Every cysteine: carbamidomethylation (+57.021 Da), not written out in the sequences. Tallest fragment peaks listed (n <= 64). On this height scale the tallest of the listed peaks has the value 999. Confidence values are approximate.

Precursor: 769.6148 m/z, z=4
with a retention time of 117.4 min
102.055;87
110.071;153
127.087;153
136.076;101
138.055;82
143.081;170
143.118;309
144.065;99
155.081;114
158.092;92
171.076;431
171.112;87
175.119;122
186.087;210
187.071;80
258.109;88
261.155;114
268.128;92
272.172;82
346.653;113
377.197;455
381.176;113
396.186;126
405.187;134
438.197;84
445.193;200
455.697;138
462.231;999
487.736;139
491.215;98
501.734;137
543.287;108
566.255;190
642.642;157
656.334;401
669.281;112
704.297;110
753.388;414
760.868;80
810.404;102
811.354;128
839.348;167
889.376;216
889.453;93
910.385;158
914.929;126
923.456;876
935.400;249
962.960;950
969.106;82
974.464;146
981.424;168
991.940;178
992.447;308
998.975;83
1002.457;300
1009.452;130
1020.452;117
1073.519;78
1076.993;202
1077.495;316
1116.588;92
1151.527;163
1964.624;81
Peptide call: GLP[Oxidation]GPP[Oxidation]GQSGEAAPP[Oxidation]GHP[Oxidation]GEQGIP[Oxidation]GPP[Oxidation]GPQGGK, probability 35%; else something else, probability 65%
Precursor neutral mass: 3074.430 Da
Fragment assignments:
m/z 102.055: Imm-E
m/z 110.071: Imm-H
m/z 127.087: internal GP-CO
m/z 143.081: internal AA
m/z 143.118: a2+
m/z 155.081: internal GP
m/z 158.092: internal GQ-CO
m/z 171.076: internal P[Oxidation]G
m/z 171.112: b2+
m/z 186.087: internal GQ
m/z 187.071: internal GE
m/z 258.109: internal EQ
m/z 261.155: y3+
m/z 268.128: internal P[Oxidation]GP
m/z 377.197: y8++
m/z 381.176: internal P[Oxidation]GPP[Oxidation]
m/z 396.186: internal PP[Oxidation]GQ
m/z 405.187: internal PP[Oxidation]GH
m/z 438.197: internal P[Oxidation]GPP[Oxidation]G
m/z 462.231: y10++
m/z 543.287: y6+
m/z 566.255: internal P[Oxidation]GPP[Oxidation]GQ
m/z 656.334: y7+
m/z 753.388: y8+
m/z 760.868: y16++
m/z 810.404: y9+
m/z 923.456: y10+
m/z 962.960: y20++
m/z 969.106: y31+++
m/z 991.940: b21++
m/z 992.447: b21++ isotope
m/z 1009.452: b11+
m/z 1020.452: b22++
m/z 1076.993: b23++
m/z 1077.495: b23++ isotope
m/z 1151.527: b13+

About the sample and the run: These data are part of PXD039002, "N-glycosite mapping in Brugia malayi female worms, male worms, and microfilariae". This one is from Brugia malayi. Experimental condition: material: whole worms; time: adult male; treatment: PNGase F deglycosylation in 18O water; extract: total tryptic peptides (no enrichment). Protease used: trypsin. Spectra were acquired on Q Exactive.